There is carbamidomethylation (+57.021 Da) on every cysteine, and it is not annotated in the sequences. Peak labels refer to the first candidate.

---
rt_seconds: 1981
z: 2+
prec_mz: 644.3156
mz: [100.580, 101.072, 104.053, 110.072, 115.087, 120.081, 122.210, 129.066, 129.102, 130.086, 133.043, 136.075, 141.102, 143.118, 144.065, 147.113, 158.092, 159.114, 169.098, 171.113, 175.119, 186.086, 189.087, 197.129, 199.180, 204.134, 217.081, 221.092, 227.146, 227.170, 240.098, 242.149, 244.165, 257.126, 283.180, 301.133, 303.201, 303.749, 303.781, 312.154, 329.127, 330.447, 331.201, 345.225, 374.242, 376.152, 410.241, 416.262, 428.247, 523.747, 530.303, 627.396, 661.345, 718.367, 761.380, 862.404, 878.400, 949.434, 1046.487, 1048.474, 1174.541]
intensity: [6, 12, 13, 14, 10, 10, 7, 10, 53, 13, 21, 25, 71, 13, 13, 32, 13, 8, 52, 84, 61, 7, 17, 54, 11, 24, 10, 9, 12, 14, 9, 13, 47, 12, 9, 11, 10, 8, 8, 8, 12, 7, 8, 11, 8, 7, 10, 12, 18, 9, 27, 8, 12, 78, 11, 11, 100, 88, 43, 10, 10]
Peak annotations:
| m/z | ion |
|---|---|
| 175.119 | y1 |
| 345.225 | y3 |
| 416.262 | y4 |
| 530.303 | y5 |
| 661.345 | y6 |
| 718.367 | y7 |
| 878.400 | y8 |
| 949.434 | y9 |
| 1046.487 | y10 |
| 523.747 | y10^2 |
| 1174.541 | y12 |
| 171.113 | b2 |
| 242.149 | b3 |
| 410.241 | b5 |
| 158.092 | y1-NH3 |
| 143.118 | a2 |
| 101.072 | GA-CO internal |
| 129.066 | GA internal |
| 141.102 | AP-CO internal |
| 169.098 | AP internal |
| 186.086 | NA internal |
| 257.126 | NAA internal |
| 329.127 | PAC internal |
| 104.053 | immonium M |
| 133.043 | immonium C(cam) |
Leading candidate: IGAPACGMNAAVR (confidence 99%)
PTMs: only the fixed ones
Theoretical neutral mass: 1286.6224 Da
Precursor error: -4.4 ppm
Matched intensity: 59%
Bonds covered: 11 of 12
Precursor neutral mass: 1286.617 Da
Peptide ends: one end was not made by the enzyme

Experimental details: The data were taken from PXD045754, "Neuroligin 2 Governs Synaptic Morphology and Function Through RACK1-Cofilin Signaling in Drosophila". The biological material was derived from Drosophila melanogaster. Conditions of this sample: extract: affinity pull-down. Digestion: trypsin. Acquisition details: instrument Q Exactive, fragmentation HCD.